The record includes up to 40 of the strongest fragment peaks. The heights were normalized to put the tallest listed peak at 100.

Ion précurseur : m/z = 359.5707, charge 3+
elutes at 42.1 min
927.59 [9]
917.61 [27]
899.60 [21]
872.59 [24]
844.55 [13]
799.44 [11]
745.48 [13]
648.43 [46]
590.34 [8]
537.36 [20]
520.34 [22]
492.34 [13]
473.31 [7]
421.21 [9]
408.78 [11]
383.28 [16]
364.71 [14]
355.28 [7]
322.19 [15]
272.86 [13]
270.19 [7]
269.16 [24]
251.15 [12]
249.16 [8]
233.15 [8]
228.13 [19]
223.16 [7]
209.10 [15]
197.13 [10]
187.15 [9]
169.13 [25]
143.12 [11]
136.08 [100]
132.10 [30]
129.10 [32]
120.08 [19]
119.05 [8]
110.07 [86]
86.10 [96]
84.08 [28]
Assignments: 132.10 is y1, 233.15 is y2, 270.19 is b2, 383.28 is b3, 520.34 is b4, 648.43 is b5, 745.48 is b6, 844.55 is b7, 473.31 is b8^2, 927.59 is b8-18, 355.28 is a3, 492.34 is a4, 169.13 is internal PV-28, 197.13 is internal PV, 223.16 is internal LH-28, 251.15 is internal LH, 84.08 is K-17 immonium, 86.10 is L/I immonium, 110.07 is H immonium
Peptide candidates:
* RLLHKPVTL (almost certain, 99%)
Modified residues: none
Chemical formula: C50H89N15O11
Share of listed intensity explained: 52%
Cleavages seen: 7 of 8
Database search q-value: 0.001
Precursor neutral mass: 1075.690 Da

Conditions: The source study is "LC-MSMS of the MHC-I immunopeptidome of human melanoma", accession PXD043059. This sample is of Homo sapiens origin. Experimental condition: extract: MHC class I immunoprecipitated peptides. Sample preparation did not include digestion with a protease. Tandem mass spectra were obtained on orbitrap.